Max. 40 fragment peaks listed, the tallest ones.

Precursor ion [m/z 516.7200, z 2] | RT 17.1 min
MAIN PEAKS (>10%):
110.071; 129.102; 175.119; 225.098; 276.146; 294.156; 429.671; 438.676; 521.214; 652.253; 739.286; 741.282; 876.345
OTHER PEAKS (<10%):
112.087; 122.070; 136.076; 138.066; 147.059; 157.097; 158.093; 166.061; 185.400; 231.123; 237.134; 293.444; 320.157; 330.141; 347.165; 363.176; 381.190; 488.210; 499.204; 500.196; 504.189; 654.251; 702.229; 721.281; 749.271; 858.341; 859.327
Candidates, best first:
* GVHSMC[Propionamide]GDR (confidence 0.90)
Modifications: propionamide on C6; Theoretical neutral mass: 1031.4277 Da; Precursor error: -2.2 ppm; Intensity explained: 86%; Bond coverage: 7 of 8; Source protein: Serine-repeat antigen protein 6 (SERA6, Q9TY96); Residues: 798-806; Species: Plasmodium falciparum; Precursor neutral mass: 1031.425 Da; Order not fixed by the main ion series: G7-D8
Ions assigned: 110.071 H immonium, 112.087 R-NH3 immonium, 129.102 a2, 157.097 b2, 158.093 y1-NH3, 175.119 y1, 225.098 int. HS, 237.134 int. VH, 276.146 b3-H2O, 294.156 b3, 330.141 y3-NH3, 347.165 y3, 363.176 b4-H2O, 381.190 b4, 438.676 y7++, 488.210 y8++, 504.189 y4-NH3, 521.214 y4, 652.253 y5, 721.281 y6-H2O, 739.286 y6, 858.341 y7-H2O, 859.327 y7-NH3, 876.345 y7

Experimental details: The sample was sourced from Plasmodium falciparum 3D7. Recorded for this sample: material: schizonts (in human erythrocytes); extract: anti-HA immunoprecipitate, SDS-PAGE gel band; fraction: gel band B. Digested with trypsin. MS2 spectra: HCD, acquired on Orbitrap Fusion Lumos.